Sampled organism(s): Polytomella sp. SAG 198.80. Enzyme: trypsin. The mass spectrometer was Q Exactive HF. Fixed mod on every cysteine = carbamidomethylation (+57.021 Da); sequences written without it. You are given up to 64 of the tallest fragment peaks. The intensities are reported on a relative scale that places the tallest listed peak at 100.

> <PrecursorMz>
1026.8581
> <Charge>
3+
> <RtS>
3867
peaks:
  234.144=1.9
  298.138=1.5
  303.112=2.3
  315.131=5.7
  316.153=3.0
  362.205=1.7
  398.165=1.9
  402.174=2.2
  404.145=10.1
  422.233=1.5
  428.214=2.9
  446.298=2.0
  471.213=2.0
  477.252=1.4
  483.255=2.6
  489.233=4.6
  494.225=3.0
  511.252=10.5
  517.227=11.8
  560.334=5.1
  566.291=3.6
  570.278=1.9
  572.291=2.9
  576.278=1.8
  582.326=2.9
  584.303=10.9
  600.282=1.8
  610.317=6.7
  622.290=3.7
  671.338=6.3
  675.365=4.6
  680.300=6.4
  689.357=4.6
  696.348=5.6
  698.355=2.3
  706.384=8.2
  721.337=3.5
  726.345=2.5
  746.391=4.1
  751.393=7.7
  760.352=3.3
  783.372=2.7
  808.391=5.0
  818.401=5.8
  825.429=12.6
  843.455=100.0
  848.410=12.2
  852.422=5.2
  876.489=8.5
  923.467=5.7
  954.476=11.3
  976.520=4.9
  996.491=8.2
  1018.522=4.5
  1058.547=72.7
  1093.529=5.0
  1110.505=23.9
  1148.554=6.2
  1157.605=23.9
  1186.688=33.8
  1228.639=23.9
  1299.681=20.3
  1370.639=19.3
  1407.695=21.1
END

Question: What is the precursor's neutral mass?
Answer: 3077.552 Da, the result of (m/z minus 1.00728) times 3.

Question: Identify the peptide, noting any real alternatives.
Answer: GEQLGVSFGAGYIAGVLCAAVSQPADNLVSK, firm

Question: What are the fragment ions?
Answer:
843.455 y8
1058.547 y10
1157.605 y11
1228.639 y12
1407.695 b15
1299.681 y13
954.476 y9-NH3
584.303 b6
511.252 internal-PADNL
610.317 internal-PADNLV
671.338 b7
1148.554 b12-H2O
818.401 b8
315.131 b3
560.334 y5
675.365 y6
746.391 y7
566.291 b6-H2O
428.214 b4
303.112 internal-CAA
446.298 y4
234.144 y2
398.165 internal-PADN
422.233 y8++
477.252 y9-H2O++

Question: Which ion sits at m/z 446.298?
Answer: m/z 446.298 is y4: the last 4 residues (LVSK), charge 1+.

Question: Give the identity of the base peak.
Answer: m/z 843.455 is assigned as y8, that is, the last 8 residues (PADNLVSK), charge 1+.

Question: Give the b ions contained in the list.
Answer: b3, b4, b6, b7, b8 and b15.